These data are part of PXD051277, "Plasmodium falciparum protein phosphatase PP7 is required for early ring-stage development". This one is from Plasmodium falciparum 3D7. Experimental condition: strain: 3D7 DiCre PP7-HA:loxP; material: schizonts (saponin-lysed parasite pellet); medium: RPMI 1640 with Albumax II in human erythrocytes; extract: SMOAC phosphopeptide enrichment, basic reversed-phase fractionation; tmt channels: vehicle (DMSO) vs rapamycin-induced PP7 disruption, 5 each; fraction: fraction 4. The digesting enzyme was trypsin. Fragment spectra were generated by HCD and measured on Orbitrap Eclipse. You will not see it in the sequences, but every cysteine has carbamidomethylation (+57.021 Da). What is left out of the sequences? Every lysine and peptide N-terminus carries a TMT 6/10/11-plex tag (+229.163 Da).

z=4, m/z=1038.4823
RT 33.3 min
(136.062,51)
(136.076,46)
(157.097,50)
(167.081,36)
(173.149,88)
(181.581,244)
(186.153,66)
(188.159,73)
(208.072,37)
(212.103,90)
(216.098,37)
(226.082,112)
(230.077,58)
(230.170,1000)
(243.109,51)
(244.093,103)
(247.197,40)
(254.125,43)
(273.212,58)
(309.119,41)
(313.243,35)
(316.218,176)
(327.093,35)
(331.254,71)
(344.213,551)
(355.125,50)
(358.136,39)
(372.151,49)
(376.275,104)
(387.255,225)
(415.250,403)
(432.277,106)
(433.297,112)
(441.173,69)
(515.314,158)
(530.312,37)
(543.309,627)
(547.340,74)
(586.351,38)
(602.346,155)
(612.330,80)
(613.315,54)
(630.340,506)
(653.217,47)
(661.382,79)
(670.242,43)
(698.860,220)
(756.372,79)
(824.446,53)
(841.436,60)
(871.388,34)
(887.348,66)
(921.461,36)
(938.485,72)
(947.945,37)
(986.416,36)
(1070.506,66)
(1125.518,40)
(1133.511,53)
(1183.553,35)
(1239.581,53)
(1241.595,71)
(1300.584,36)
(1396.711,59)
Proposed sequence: NAQSPNNDNDQNEVVGANEREDDSTNRNYNNGK - 90%
Modifications: only the fixed ones
Monoisotopic mass: 4149.8974 Da
Error: +0.6 ppm
Matched intensity: 78%
Bonds covered: 14 of 32
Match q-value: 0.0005
Species: Plasmodium falciparum
Precursor neutral mass: 4149.900 Da
Peak identities:
136.076  immonium Y
157.097  int(VG)
212.103  int(PN)
216.098  int(QS)
230.077  int(ND)
230.170  cleaved tag
243.109  int(QN)
244.093  int(DQ)
316.218  a1
344.213  b1
358.136  int(NDQ)
372.151  int(QNE)
376.275  y1
387.255  a2
415.250  b2
433.297  y2
441.173  int(PNND)
515.314  a3
530.312  y3-NH3
543.309  b3
547.340  y3
602.346  a4
612.330  b4-H2O
613.315  b4-NH3
630.340  b4
661.382  y4
670.242  int(PNNDND)
698.860  y10^2
756.372  y11^2
824.446  y5
841.436  b6
921.461  y6-NH3
938.485  y6
947.945  y14-NH3^2
1070.506  b8
1133.511  y18-NH3^2
1396.711  y10